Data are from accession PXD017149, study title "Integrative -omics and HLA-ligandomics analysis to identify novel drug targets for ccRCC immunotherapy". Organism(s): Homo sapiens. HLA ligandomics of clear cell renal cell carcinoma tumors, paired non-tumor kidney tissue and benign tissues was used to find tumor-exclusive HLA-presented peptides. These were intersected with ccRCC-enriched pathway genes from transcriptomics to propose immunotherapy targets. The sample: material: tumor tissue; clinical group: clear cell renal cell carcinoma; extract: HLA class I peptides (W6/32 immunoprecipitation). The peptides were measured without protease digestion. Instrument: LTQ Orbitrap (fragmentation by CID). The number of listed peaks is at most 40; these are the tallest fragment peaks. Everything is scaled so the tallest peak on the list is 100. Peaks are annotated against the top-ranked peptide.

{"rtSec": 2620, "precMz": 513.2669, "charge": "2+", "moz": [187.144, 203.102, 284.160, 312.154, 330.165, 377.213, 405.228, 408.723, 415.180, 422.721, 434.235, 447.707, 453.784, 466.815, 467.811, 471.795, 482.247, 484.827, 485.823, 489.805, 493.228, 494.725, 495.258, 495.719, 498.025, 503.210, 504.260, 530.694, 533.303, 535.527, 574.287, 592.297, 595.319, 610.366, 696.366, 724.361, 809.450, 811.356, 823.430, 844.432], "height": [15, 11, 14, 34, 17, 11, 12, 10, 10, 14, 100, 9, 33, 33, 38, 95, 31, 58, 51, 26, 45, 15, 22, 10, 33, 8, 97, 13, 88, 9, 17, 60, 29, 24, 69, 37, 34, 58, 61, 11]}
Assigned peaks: 377.21 is y(3) +TTR | 434.24 is y(4) +G | 533.30 is y(5) +V | 696.37 is y(6) +Y | 809.45 is y(7) +L | 405.23 is y(7)²⁺ | 330.17 is b(3) +DTL | 493.23 is b(4) +Y | 592.30 is b(5) +V | 312.15 is b(3)-H2O | 574.29 is b(5)-H2O | 504.26 is precursor-H2O²⁺ | 203.10 is TT internal
Peptide call: DTLYVGTTR
Reliability: firm
Competing matches: none
Elemental formula: C44H72N12O16 | Calculated mass: 1024.5189 Da | Precursor mass error: +0.3 ppm | Intensity explained: 44% | Bonds covered: 5 of 8 | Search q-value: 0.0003 | Protein's organism: Homo sapiens | Order not fixed by the main ion series: D1-T2, T7-R9